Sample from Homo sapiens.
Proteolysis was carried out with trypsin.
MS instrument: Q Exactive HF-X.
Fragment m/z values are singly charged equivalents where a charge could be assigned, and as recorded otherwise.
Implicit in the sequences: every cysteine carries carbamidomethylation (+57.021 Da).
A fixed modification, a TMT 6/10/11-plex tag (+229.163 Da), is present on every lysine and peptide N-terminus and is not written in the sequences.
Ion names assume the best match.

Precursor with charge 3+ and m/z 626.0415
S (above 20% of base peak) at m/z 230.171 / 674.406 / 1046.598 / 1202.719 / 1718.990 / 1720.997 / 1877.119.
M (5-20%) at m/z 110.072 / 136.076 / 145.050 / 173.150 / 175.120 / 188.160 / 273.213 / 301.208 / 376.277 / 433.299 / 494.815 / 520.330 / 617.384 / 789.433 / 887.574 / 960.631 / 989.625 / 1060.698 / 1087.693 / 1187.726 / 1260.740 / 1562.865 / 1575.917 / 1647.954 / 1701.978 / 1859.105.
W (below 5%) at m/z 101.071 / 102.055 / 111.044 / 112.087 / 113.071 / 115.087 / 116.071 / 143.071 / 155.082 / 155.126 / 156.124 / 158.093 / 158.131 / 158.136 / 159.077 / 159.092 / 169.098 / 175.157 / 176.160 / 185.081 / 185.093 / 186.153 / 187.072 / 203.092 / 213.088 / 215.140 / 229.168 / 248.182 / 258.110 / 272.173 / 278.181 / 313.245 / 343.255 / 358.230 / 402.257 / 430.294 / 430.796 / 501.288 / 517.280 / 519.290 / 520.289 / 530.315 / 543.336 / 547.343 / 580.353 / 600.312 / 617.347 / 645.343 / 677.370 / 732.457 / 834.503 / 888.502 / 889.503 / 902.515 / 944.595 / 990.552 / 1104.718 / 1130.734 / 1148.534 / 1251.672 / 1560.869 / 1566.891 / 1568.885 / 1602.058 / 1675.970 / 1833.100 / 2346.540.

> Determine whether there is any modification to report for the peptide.
Negative.

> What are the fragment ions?
y1 +K at 376.28, y2 +G at 433.30, y3 +S at 520.33, y4 +P at 617.38, y5 +G at 674.41, y6 +D at 789.43, y7 +V at 888.50, y11 at 1575.92, b1 +A at 301.21, b2 +T at 402.26, b3 +Q at 530.32, b4 +K at 887.57, b5(2+) +T at 494.82, b6 +V at 1087.69, b7 +D at 1202.72, a1 at 273.21, immonium Q at 101.07, intact tag at 230.17

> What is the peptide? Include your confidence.
ATQKTVDGPSGK - very strong

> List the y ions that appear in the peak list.
y1, y2, y3, y4, y5, y6, y7 and y11.

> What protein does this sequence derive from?
Glyceraldehyde-3-phosphate dehydrogenase (GAPDH, P04406), residues 183 to 194.

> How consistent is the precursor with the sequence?
The calculated value is m/z 626.0417, and the resulting error is -0.4 ppm.